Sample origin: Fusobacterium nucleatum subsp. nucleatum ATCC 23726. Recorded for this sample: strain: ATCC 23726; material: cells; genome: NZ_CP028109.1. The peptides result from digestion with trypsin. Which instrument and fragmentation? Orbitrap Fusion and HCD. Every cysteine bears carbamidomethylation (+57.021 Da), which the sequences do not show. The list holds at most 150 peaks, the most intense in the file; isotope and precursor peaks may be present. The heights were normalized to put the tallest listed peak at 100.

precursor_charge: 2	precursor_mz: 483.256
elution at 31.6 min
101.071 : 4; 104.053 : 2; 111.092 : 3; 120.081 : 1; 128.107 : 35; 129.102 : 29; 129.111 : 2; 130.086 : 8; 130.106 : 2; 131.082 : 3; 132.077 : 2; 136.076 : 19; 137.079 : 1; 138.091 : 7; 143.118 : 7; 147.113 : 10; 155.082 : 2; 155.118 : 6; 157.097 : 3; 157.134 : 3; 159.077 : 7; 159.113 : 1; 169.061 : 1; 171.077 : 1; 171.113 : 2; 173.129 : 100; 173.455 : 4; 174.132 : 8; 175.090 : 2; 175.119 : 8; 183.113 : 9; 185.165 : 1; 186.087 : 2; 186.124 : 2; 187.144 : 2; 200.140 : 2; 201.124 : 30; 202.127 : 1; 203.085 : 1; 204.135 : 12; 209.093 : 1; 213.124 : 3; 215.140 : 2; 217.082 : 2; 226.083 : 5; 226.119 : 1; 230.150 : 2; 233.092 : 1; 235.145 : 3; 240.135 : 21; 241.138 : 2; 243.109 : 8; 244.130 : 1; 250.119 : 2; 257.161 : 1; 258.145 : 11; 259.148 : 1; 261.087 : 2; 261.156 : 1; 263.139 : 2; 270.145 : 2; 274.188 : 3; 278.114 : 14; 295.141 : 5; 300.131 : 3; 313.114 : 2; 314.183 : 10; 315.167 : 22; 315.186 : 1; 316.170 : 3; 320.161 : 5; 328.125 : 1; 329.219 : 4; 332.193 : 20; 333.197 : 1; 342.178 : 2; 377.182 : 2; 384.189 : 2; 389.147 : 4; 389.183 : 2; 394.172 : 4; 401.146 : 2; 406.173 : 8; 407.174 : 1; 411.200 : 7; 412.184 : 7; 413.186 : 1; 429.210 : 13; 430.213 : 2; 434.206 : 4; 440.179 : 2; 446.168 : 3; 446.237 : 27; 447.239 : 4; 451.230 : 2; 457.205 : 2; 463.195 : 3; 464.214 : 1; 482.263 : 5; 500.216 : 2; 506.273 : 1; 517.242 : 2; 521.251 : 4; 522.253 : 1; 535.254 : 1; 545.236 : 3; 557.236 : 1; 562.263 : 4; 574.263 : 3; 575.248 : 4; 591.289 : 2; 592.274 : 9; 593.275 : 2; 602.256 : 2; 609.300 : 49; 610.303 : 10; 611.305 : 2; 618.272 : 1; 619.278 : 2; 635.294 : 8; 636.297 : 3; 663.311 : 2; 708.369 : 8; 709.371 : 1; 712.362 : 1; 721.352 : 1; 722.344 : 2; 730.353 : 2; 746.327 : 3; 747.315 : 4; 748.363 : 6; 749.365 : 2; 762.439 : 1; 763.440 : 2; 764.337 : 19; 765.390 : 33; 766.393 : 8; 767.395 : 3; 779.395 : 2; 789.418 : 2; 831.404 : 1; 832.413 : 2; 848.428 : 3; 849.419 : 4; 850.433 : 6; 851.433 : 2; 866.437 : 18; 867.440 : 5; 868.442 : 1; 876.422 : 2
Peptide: VTGVYNQGK
Conf.: 99%
Molecular formula: C42H68N12O14; Intensity explained: 69%; From protein: Autotransporter domain-containing protein (HMPREF0397_1624, D5REI9); Taxon: Fusobacterium nucleatum; Precursor neutral mass: 964.497 Da; Residues the ladder does not order: none
Assignments:
- 173.13: a2
- 609.30: y5
- 765.39: y7
- 201.12: b2
- 129.10: y1-H2O
- 446.24: y4
- 315.17: y3-NH3
- 240.14: b3-H2O
- 332.19: y3
- 136.08: Y immonium
- 866.44: y8
- 278.11: YN internal
- 429.21: y4-NH3
- 204.14: y2
- 258.15: b3
- 314.18: y3-H2O
- 610.30: y5 isotope
- 147.11: y1
- 592.27: y5-NH3
- 183.11: b2-H2O
- 174.13: a2 isotope
- 130.09: y1-NH3
- 406.17: YNQ internal
- 766.39: y7 isotope
- 708.37: y6
- 243.11: NQ internal
- 159.08: TG internal
- 748.36: y7-NH3
- 867.44: y8 isotope
- 320.16: GVY internal
- 447.24: y4 isotope
- 101.07: Q immonium
- 849.42: y8-NH3
- 434.21: GVYN internal
- 848.43: y8-H2O
- 157.10: GV internal
- 463.20: YNQG internal
- 300.13: NQG internal
- 767.40: y7 2nd isotope
- 131.08: TG-CO internal
- 316.17: y3-NH3 isotope
- 235.15: VY-CO internal
- 130.11: y1-H2O isotope
- 186.12: y2-H2O
- 241.14: b3-H2O isotope
- 611.31: y5 2nd isotope
- 593.28: y5-NH3 isotope
- 230.15: a3
- 250.12: YN-CO internal
- 186.09: QG internal
- 263.14: VY internal
- 430.21: y4-NH3 isotope
- 377.18: VYN internal
- 749.37: y7-NH3 isotope
- 202.13: b2 isotope
- 259.15: b3 isotope
- 407.17: YNQ internal isotope
- 709.37: y6 isotope
- 333.20: y3 isotope
- 137.08: Y immonium isotope
- 315.19: y3-H2O isotope
- 868.44: y8 2nd isotope